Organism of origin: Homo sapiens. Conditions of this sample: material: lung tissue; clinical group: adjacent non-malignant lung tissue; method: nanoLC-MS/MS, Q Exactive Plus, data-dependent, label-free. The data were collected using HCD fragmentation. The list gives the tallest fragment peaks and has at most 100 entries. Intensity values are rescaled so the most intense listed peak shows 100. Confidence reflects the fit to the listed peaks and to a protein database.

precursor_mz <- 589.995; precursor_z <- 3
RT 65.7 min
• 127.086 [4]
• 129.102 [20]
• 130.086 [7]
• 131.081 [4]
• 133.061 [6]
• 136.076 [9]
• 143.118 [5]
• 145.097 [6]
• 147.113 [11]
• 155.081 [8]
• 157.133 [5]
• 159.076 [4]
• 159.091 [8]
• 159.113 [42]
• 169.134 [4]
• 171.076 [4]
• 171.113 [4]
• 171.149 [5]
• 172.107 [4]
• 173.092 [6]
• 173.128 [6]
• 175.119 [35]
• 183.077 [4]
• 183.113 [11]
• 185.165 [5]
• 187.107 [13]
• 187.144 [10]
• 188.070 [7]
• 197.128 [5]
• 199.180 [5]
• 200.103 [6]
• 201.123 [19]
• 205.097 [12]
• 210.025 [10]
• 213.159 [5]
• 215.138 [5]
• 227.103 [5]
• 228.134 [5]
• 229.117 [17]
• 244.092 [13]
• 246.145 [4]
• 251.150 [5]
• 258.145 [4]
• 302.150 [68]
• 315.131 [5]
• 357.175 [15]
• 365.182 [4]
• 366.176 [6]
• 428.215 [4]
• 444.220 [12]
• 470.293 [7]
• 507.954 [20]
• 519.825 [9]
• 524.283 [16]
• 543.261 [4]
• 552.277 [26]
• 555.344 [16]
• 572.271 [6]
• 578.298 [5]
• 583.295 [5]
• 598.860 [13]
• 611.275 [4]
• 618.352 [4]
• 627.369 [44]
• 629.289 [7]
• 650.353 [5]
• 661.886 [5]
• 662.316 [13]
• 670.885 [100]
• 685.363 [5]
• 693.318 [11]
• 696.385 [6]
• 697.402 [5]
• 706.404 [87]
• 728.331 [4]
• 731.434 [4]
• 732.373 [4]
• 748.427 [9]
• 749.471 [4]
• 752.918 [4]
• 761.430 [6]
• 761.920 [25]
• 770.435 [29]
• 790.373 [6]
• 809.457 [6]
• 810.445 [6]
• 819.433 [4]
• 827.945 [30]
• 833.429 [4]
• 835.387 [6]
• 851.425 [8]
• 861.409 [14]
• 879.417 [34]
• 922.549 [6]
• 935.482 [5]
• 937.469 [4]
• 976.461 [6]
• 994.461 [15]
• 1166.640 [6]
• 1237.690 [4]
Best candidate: LDQASGSAVLLLRPGDR (secure)
Theoretical neutral mass: 1766.9639 Da; Protein match: Collagen alpha-1(VIII) chain (COL8A1, P27658); Stretches of unproven order: L10-R13, P14-D16
Peaks accounted for: {"670.885": "y13²⁺", "706.404": "y14²⁺", "627.369": "y12²⁺", "175.119": "y1", "827.945": "y16²⁺", "770.435": "y15²⁺", "761.920": "y15-NH3²⁺", "201.123": "a2", "229.117": "b2", "555.344": "y10²⁺", "357.175": "b3", "244.092": "int. DQ", "598.860": "y11²⁺", "444.220": "y4", "519.825": "y9²⁺", "155.081": "int. PG", "470.293": "y8²⁺", "572.271": "b6", "200.103": "int. QA", "922.549": "y8-NH3", "696.385": "y6-NH3", "809.457": "y7-NH3", "761.430": "y15-H2O²⁺", "143.118": "int. AV-CO", "661.886": "y13-H2O²⁺", "185.165": "int. VL-CO", "315.131": "int. DQA", "697.402": "y14-H2O²⁺", "583.295": "y5-NH3", "213.159": "int. VL", "172.107": "int. QA-CO", "159.076": "int. AS", "258.145": "int. SAV", "819.433": "y16-NH3²⁺", "171.113": "int. AV", "428.215": "b4", "127.086": "int. PG-CO", "131.081": "int. AS-CO"}